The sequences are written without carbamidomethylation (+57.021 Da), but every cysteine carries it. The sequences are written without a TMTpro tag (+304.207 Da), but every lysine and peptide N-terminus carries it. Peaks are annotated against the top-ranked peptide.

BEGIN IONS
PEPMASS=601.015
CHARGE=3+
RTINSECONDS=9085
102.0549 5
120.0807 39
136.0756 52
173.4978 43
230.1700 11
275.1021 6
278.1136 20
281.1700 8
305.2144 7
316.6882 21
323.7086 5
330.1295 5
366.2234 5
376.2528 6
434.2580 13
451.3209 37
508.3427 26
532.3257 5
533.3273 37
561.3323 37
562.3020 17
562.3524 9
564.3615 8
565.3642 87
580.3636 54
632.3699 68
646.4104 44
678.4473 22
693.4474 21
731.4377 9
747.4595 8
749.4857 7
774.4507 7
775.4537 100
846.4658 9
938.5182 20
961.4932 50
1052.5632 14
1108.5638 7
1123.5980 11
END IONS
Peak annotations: y1+ +K at 451.3209 | y2+ +G at 508.3427 | y3+ +G at 565.3642 | y4+ +L at 678.4473 | y5+ +A at 749.4857 | b1+ +E at 434.2580 | b2+ +V at 533.3273 | b3+ +L at 646.4104 | b4+ +E at 775.4537 | b5+ +Y at 938.5182 | b6+ +N at 1052.5632 | b7+ +A at 1123.5980 | a4+ at 747.4595 | internal YN at 278.1136 | imm(E) at 102.0549 | imm(Y) at 136.0756 | intact tag at 305.2144
Top candidate: EVLEYNALGGK (high)
Modifications: only the fixed ones | Formula: C69[13C]14H135N15[15N]4O24 | Calculated mass: 1800.0278 Da | Bond coverage: 10 of 10 | Taxon: Mus musculus | Order not shown by the fragments: none

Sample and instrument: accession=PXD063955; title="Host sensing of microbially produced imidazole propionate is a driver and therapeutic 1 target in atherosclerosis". Sample origin: Mus musculus. The enzyme used for digestion was trypsin. These are HCD spectra acquired on Orbitrap Fusion.